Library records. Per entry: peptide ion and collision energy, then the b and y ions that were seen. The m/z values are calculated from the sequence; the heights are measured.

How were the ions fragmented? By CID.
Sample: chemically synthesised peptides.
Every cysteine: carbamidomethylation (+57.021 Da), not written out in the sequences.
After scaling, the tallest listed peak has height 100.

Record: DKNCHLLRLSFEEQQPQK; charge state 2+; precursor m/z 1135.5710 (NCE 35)
372.224,13 y3; 628.341,5 y5; 655.262,2 b5; 757.384,12 y6; 768.346,4 b6; 821.904,3 b13^2+; 876.973,5 y14^2+; 881.430,5 b7
885.933,4 b14^2+; 886.427,9 y7; 949.963,35 b15^2+; 956.989,6 y15^2+; 998.489,7 b16^2+; 1014.010,23 y16^2+; 1033.495,6 y8; 1037.531,7 b8
1062.518,42 b17^2+; 1078.057,100 y17^2+; 1120.527,8 y9

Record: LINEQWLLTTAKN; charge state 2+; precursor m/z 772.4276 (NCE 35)
227.175,3 b2; 261.156,13 y2; 332.193,12 y3; 341.218,6 b3; 433.241,36 y4; 470.261,9 b4; 534.288,100 y5; 537.801,1 y9^2+
598.320,21 b5; 647.372,75 y6; 659.344,31 y11^2+; 706.401,13 b12^2+; 715.886,4 y12^2+; 760.456,38 y7; 784.399,29 b6; 897.483,55 b7
946.536,62 y8; 1010.567,71 b8; 1074.594,31 y9; 1111.615,30 b9; 1203.637,17 y10; 1212.662,7 b10; 1283.699,27 b11; 1317.680,48 y11
1411.794,3 b12

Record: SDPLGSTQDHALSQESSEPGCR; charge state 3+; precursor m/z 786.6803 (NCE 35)
300.119,2 b3; 413.203,4 b4; 470.225,3 b5; 489.224,36 y4; 519.728,1 b10^2+; 525.219,2 y9^2+; 557.257,2 b6; 568.735,3 y10^2+
611.789,5 b12^2+; 618.266,5 y5; 655.305,4 b13^2+; 658.304,2 b7; 705.298,11 y6; 719.334,100 b14^2+; 729.326,3 y13^2+; 792.331,3 y7
827.371,6 b16^2+; 850.868,1 y15^2+; 870.887,3 b17^2+; 901.390,6 b9; 921.373,7 y8; 935.409,27 b18^2+; 944.908,7 y17^2+; 973.419,32 y18^2+
1029.961,5 y19^2+; 1049.432,2 y9; 1078.487,12 y20^2+; 1136.464,6 y10; 1222.570,5 b12; 1309.602,1 b13